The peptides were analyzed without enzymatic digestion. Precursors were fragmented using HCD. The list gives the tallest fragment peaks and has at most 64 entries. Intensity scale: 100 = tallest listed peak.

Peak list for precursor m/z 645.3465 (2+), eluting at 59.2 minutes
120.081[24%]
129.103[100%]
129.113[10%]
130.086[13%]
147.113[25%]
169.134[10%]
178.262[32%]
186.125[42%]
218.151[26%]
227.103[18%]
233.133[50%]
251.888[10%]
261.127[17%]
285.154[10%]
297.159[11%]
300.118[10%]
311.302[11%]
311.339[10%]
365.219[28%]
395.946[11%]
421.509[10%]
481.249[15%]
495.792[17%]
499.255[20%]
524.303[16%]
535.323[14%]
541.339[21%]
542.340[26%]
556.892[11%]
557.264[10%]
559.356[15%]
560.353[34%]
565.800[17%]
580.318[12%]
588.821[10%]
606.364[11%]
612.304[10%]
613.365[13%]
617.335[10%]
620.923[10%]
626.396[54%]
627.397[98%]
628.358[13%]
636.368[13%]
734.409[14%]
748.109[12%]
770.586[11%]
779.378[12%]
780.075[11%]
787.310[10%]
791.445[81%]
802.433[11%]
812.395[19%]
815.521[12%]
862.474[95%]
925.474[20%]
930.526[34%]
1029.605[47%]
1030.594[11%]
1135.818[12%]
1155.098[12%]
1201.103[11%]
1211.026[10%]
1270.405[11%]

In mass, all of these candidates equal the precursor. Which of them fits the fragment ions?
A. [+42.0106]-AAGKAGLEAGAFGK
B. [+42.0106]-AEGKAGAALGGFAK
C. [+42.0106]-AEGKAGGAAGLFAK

The answer is C. b and y ions matched: 2 for A, 12 for B and 15 for C.

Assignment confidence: confident
Peak assignments: immonium F (120.081) | y1-H2O (129.103) | y1-NH3 (130.086) | y1 (147.113) | y2 (218.151) | b3 (300.118) | y3 (365.219) | b5-H2O (481.249) | y11++ (495.792) | b5 (499.255) | y12++ (524.303) | y5 (535.323) | y13-NH3++ (580.318) | y13++ (588.821) | y6 (606.364) | y8 (734.409) | y9 (791.445) | b10 (812.395) | y10 (862.474) | b11 (925.474)